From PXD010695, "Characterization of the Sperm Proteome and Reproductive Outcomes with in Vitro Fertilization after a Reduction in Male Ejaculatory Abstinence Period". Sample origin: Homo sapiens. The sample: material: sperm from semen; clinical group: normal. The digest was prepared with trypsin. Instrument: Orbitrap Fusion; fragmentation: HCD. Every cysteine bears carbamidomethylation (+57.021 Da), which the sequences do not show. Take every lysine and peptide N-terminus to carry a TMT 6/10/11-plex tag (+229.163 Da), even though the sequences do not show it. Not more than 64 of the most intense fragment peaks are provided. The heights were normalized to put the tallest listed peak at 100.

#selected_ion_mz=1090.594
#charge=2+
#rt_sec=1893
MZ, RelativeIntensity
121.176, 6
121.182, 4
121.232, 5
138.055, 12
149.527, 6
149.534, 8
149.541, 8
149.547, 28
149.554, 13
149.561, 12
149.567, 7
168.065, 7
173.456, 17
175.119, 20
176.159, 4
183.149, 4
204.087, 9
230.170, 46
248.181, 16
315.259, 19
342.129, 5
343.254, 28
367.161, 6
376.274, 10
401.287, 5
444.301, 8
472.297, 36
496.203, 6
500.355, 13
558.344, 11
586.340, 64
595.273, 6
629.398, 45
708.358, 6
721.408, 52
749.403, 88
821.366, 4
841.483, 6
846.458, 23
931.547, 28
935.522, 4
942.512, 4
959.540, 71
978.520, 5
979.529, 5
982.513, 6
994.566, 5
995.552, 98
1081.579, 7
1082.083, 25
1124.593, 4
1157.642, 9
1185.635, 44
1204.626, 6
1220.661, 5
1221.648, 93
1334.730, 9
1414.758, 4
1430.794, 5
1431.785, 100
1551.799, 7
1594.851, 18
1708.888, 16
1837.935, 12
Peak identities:
- y1, 175.12
- intact tag, 230.17
- a1, 315.26
- internal PN[Deamidated]E, 342.13
- b1, 343.25
- internal PGPN[Deamidated], 367.16
- y3, 401.29
- a2, 444.30
- b2, 472.30
- internal PGPN[Deamidated]E, 496.20
- y4, 500.36
- a3, 558.34
- b3, 586.34
- internal PGPN[Deamidated]EV, 595.27
- y5, 629.40
- a4, 721.41
- b4, 749.40
- y7, 841.48
- b5, 846.46
- a6, 931.55
- b6-NH3, 942.51
- b6, 959.54
- y9-NH3, 978.52
- y9-NH3 13C, 979.53
- y9, 995.55
- precursor-H2O++, 1081.58
- precursor-NH3++, 1082.08
- y10, 1124.59
- a8, 1157.64
- b8, 1185.64
- y11-NH3, 1204.63
- y11, 1221.65
- y12, 1334.73
- y13-NH3, 1414.76
- y13, 1431.79
- b12, 1551.80
- y14, 1594.85
- y15, 1708.89
- y16, 1837.94
Putative peptide: LENYPIPEPGPN[Deamidated]EVLLR
Estimated confidence: 99%
PTMs: deamidation on N12 | Explained intensity: 83% | Bond coverage: 13 of 16 | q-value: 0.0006 | Protein match: Sorbitol dehydrogenase (SORD, Q00796) | Protein positions: 22-38 | Protein's organism: Homo sapiens | Measured neutral mass: 2179.173 Da | Order not shown by the fragments: P9-G10, P11-N12